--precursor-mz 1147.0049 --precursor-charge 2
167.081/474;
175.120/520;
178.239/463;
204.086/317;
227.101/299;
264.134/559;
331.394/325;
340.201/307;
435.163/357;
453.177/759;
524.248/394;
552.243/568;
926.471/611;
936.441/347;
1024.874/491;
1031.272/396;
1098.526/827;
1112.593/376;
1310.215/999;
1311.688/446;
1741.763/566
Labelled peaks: 175.120 -> y1, 926.471 -> y7, 1098.526 -> y9, 1741.763 -> y15, 453.177 -> b4, 552.243 -> b5, 435.163 -> b4-H2O, 524.248 -> a5
Best match: EGEHVIDQGDDGDNFYVIDR
ID confidence: 0.90
Close rivals: -
Formula: C97H141N27O38
Monoisotopic mass: 2291.9931 Da
From protein: cAMP-dependent protein kinase type II-beta regulatory subunit (Prkar2b, P31324)
Location: 175-194
Observed mass: 2291.995 Da
Stretches of unproven order: E1-H4, I6-D11, G12-D13, N14-D19

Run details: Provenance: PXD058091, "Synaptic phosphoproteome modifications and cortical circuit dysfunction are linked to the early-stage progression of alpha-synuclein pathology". The sample analysed here came from Mus musculus. Sample conditions: strain: C57; material: sensorimotor cortex homogenate; treatment: monomeric alpha-synuclein (control); time: 3 months post-injection; extract: phosphopeptide enrichment (PolyMAC). Peptides were produced with trypsin as the protease. The spectra come from Orbitrap Fusion Lumos, and fragmentation was by HCD.